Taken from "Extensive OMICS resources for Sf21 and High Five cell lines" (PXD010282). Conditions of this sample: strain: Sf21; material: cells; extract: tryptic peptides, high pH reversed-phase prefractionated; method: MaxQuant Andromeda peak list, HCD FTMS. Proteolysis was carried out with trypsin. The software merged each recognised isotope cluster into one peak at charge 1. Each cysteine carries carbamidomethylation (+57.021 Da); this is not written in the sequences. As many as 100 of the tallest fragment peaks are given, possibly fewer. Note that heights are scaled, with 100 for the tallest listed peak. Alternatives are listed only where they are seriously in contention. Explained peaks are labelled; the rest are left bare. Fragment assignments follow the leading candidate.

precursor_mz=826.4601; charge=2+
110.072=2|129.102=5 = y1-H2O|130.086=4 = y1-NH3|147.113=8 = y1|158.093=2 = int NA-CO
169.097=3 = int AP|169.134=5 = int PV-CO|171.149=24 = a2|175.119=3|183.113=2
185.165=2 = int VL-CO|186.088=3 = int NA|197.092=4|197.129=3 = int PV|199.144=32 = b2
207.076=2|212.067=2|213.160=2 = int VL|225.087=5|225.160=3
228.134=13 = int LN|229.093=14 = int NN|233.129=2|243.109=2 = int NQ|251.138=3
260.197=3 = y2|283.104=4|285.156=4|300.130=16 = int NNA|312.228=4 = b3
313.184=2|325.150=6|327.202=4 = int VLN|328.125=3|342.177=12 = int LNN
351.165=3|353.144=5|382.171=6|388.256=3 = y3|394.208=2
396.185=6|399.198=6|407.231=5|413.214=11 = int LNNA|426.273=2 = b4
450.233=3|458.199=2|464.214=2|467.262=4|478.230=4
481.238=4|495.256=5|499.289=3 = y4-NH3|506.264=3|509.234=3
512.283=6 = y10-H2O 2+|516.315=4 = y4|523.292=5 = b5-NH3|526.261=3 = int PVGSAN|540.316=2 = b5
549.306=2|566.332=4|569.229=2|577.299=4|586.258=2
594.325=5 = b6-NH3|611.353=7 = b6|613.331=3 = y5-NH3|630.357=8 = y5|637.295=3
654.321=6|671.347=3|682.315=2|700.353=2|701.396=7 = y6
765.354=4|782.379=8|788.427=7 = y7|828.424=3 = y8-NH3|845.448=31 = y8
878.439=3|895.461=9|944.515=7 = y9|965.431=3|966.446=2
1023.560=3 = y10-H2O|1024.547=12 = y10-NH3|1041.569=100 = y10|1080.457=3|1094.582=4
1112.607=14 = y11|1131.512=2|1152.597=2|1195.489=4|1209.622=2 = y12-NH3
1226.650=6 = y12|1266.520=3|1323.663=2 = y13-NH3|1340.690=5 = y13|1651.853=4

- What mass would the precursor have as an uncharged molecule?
  1650.906 Da, from (m/z − 1.00728) × 2.

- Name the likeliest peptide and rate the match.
  VVLNNAPVGSANQQIK (0.99)

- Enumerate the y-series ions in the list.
  y1, y2, y3, y4, y5, y6, y7, y8, y9, y10, y11, y12 and y13.

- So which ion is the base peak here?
  For m/z 1041.569, the assignment is y10: the last 10 residues (PVGSANQQIK), charge 1+.

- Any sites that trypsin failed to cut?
  None.